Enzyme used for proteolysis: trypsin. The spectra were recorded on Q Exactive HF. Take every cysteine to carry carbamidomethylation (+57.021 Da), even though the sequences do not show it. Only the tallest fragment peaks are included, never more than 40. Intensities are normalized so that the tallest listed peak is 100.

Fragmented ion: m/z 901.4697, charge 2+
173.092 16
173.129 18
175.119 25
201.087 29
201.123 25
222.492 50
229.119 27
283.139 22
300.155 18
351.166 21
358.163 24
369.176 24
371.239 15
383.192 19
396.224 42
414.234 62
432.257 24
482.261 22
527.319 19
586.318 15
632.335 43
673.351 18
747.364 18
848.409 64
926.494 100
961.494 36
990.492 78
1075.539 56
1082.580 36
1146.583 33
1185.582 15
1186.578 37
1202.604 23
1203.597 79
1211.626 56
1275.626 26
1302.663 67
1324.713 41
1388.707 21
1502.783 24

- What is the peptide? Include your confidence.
  EAVSLVQNITDAEVASR
Assignment confidence: 0.99

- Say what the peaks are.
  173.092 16 a2
173.129 18 internal-SL-CO
175.119 25 y1
201.087 29 b2
201.123 25 internal-SL
222.492 50 unassigned
229.119 27 internal-EV
283.139 22 unassigned
300.155 18 b3
351.166 21 unassigned
358.163 24 unassigned
369.176 24 b4-H2O
371.239 15 unassigned
383.192 19 unassigned
396.224 42 unassigned
414.234 62 unassigned
432.257 24 y4
482.261 22 b5-H2O
527.319 19 unassigned
586.318 15 unassigned
632.335 43 y6
673.351 18 unassigned
747.364 18 y7
848.409 64 y8
926.494 100 unassigned
961.494 36 y9
990.492 78 unassigned
1075.539 56 y10
1082.580 36 unassigned
1146.583 33 unassigned
1185.582 15 y11-H2O
1186.578 37 y11-NH3
1202.604 23 unassigned
1203.597 79 y11
1211.626 56 unassigned
1275.626 26 unassigned
1302.663 67 y12
1324.713 41 unassigned
1388.707 21 unassigned
1502.783 24 y14

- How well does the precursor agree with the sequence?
  The calculated m/z comes out at 901.4682, for an error of +1.7 ppm.

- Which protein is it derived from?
  protein-serine/threonine phosphatase (KK1_008148, A0A151U800), residues 281 to 297.